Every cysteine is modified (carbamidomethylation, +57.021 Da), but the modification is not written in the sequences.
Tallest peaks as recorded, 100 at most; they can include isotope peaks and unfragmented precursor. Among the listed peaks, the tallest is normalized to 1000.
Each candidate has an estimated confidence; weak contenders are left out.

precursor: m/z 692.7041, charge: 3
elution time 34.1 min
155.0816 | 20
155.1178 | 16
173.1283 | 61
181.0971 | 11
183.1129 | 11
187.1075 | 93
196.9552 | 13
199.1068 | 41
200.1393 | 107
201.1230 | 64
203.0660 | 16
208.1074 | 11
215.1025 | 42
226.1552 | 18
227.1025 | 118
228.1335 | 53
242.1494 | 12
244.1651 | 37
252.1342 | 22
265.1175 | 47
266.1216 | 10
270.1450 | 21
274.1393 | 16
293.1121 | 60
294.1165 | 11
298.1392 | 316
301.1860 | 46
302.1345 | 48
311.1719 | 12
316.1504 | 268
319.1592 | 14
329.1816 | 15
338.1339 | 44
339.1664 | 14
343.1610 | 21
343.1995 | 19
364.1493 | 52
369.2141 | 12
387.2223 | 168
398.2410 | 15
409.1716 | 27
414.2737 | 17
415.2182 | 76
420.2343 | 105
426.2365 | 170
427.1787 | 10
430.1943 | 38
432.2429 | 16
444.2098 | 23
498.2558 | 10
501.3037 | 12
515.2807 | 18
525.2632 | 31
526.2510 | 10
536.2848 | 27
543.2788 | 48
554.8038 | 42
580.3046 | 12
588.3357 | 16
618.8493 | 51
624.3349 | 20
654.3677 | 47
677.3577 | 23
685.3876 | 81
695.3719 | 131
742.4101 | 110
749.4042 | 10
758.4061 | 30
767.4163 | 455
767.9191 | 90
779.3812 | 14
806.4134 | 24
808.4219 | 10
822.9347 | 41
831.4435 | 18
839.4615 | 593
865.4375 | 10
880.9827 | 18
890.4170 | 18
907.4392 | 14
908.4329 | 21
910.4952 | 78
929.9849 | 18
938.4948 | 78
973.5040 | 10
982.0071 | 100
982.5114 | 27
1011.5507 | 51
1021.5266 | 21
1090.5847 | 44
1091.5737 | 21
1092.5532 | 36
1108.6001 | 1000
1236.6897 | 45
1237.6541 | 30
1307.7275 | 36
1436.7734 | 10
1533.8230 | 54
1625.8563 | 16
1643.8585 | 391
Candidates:
- LSDVQPEAKPTAPGPSSLGPK: 99%
PTMs: none
Theoretical neutral mass: 2075.0899 Da
Explained intensity: 88%
Bond coverage: 19 of 20
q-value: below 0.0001
Source protein: Methyltransferase (SMACR_01942, A0A8S8ZGM6)
Position in protein: 13-33
Observed mass: 2075.090 Da
Order not shown by the fragments: P20-K21
Identified fragments: 155.0816 -> int(PG), 173.1283 -> a2+, 181.0971 -> int(PT-H2O), 183.1129 -> b2-H2O+, 187.1075 -> int(DV-CO), 199.1068 -> int(PT), 200.1393 -> int(AK), 201.1230 -> b2+, 203.0660 -> int(SD), 215.1025 -> int(DV), 226.1552 -> y2-H2O+, 227.1025 -> int(PE), 228.1335 -> int(VQ), 242.1494 -> y5-H2O++, 244.1651 -> y2+, 252.1342 -> int(PGP), 270.1450 -> int(PTA), 298.1392 -> b3-H2O+, 301.1860 -> y3+, 302.1345 -> int(SDV), 311.1719 -> int(EAK-H2O), 316.1504 -> b3+, 329.1816 -> int(EAK), 339.1664 -> int(PGPS), 343.1610 -> int(DVQ), 343.1995 -> y7++, 387.2223 -> a4+, 398.2410 -> int(AKPT), 414.2737 -> y4+, 415.2182 -> b4+, 420.2343 -> y9++, 426.2365 -> int(PEAK), 430.1943 -> int(SDVQ), 501.3037 -> y5+, 515.2807 -> a5+, 525.2632 -> b5-H2O+, 526.2510 -> b5-NH3+, 543.2788 -> b5+, 554.8038 -> y12++, 588.3357 -> y6+, 618.8493 -> y13++, 624.3349 -> int(PEAKPT), 654.3677 -> y14++, 685.3876 -> y7+, 742.4101 -> y8+, 758.4061 -> y16-H2O++, 767.4163 -> y16++, 767.9191 -> y16++ 13C, 822.9347 -> y17-NH3++, 831.4435 -> y17++, 839.4615 -> y9+, 880.9827 -> y18++, 910.4952 -> y10+, 929.9849 -> y19-NH3++, 938.4948 -> y19++, 973.5040 -> y20-NH3++, 982.0071 -> y20++, 982.5114 -> y20++ 13C, 1011.5507 -> y11+, 1090.5847 -> y12-H2O+, 1091.5737 -> y12-NH3+, 1108.6001 -> y12+, 1236.6897 -> y13+, 1237.6541 -> b12+, 1307.7275 -> y14+, 1436.7734 -> y15+, 1533.8230 -> y16+, 1643.8585 -> y17-H2O+

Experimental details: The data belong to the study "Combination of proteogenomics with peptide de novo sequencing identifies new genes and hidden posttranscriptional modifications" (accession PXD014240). Source species: Sordaria macrospora. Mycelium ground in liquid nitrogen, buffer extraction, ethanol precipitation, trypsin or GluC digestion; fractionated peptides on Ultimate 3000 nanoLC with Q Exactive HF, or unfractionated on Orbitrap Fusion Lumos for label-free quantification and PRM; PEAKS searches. Recorded for this sample: strain: R19027 (wild type); genotype: wild type; genome: PRJNA391581; material: mycelium; time: 7 days; medium: BMM liquid medium; method: trypsin digestion, pH 8. Enzyme used for proteolysis: trypsin.